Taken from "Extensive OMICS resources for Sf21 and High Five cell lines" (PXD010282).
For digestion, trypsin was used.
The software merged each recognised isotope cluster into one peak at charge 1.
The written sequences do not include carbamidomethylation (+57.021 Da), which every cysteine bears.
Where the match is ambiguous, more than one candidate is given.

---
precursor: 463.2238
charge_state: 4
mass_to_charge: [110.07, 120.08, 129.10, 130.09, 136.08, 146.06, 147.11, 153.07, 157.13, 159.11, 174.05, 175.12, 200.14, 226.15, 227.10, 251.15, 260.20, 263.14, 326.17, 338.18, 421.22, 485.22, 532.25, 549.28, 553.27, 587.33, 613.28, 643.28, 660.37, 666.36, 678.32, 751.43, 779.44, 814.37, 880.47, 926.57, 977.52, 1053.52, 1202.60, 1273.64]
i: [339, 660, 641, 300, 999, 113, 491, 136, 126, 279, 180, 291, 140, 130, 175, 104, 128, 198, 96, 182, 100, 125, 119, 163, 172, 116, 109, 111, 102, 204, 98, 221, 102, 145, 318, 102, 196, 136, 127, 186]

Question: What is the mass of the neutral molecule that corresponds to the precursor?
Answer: 1848.866 Da, obtained as 4 × (m/z − 1.00728).

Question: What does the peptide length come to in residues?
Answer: 14 residues.

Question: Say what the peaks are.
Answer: immonium H at 110.07; immonium F at 120.08; immonium Y at 136.08; y1 at 175.12; b2 at 226.15; int. EP at 227.10; int. HL at 251.15; y2 at 338.18; y3-CH4SO at 421.22; y3 at 485.22; y4-CH4SO at 549.28; b5-NH3 at 587.33; y4 at 613.28; y5-CH4SO at 678.32; b6 at 751.43; b7 at 880.47; b8 at 977.52

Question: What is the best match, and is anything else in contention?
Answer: KPHLQFEPMEQM(ox)YR (0.99)

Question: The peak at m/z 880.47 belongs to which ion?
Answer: Peak m/z 880.47 -> b7: the first 7 residues (KPHLQFE), charge 1+.

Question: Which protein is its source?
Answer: Sperm-associated antigen 7 homolog (LOC118272548, A0A9R0D9B5, Spodoptera frugiperda), residues 63 to 76.

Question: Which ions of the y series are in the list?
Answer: y1, y2, y3 and y4.